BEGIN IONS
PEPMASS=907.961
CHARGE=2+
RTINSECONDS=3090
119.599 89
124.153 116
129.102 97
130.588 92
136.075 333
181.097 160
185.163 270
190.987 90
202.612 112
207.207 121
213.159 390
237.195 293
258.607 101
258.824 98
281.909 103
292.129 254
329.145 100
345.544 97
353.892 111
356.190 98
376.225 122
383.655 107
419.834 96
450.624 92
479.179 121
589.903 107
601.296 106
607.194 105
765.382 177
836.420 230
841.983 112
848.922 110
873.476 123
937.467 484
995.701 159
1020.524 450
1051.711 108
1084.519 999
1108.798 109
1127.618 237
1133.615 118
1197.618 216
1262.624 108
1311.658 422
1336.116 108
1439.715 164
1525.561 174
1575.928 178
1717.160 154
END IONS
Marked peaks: 765.38 y6, 836.42 y7, 937.47 y8, 1084.52 y9, 1197.62 y10, 1311.66 y11, 1439.72 y12, 213.16 b2, 376.23 b3, 1133.62 y10-CH4SO, 601.30 b5-NH3, 185.16 a2, 292.13 int. YQ, 136.08 imm. Y
Leading candidate: LVYQNIFTAMQAM[+15.9949]IR (prob. 0.50) or LVYQNIFTAM[+15.9949]QAMIR (prob. 0.40)
Measured neutral mass: 1813.907 Da

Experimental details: The sample was sourced from Homo sapiens. Digestion was done with trypsin. Ion dissociation was performed by HCD.